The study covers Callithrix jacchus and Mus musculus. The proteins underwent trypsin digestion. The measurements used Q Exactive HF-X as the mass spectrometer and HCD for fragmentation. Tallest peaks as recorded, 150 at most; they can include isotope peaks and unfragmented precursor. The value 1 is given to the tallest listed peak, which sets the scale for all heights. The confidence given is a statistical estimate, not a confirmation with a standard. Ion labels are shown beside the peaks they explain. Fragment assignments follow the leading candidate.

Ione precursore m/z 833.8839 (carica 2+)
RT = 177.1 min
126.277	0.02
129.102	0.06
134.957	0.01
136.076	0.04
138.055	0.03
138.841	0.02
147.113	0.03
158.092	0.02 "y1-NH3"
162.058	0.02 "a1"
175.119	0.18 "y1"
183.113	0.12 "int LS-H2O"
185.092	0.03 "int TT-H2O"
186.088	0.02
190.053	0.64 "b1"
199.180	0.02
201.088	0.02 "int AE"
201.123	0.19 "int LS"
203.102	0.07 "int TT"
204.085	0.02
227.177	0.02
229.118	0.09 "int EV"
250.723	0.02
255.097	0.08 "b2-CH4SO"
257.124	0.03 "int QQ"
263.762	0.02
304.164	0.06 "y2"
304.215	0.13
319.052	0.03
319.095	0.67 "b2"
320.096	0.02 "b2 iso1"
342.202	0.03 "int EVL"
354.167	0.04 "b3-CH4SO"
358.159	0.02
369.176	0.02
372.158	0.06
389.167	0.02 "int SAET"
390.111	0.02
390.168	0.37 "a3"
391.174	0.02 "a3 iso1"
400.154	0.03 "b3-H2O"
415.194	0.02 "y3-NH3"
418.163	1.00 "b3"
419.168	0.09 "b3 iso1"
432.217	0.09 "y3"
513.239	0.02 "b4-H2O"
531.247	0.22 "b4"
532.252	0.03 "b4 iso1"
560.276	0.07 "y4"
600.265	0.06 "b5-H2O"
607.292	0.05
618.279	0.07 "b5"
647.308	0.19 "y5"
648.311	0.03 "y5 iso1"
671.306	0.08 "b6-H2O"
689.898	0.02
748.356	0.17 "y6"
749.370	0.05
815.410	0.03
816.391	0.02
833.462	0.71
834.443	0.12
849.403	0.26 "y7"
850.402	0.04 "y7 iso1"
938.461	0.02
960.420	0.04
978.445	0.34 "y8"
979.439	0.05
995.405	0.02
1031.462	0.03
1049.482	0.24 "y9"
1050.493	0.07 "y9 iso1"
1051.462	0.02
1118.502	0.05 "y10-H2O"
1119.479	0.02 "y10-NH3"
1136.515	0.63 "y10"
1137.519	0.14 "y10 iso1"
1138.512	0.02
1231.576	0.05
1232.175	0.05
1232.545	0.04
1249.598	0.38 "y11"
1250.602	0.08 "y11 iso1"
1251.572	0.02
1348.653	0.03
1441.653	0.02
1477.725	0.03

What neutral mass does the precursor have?
It comes to 1665.753 Da, via (m/z − 1.00728) × 2.

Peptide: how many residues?
14 residues long.

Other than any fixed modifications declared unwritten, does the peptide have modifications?
Yes. Modification entry: acetylation on the N-terminus and oxidation on M1.

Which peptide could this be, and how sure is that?
#1 [+42.0106]-M[+15.9949]EVLSAETTSQQER	99%

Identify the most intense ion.
The m/z 418.163 peak is b3, meaning the first 3 residues (MEV), charge 1+.

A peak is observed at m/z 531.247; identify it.
The peak at m/z 531.247 is assigned to b4, which represents the first 4 residues (MEVL), charge 1+.

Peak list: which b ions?
b1, b2, b3, b4 and b5.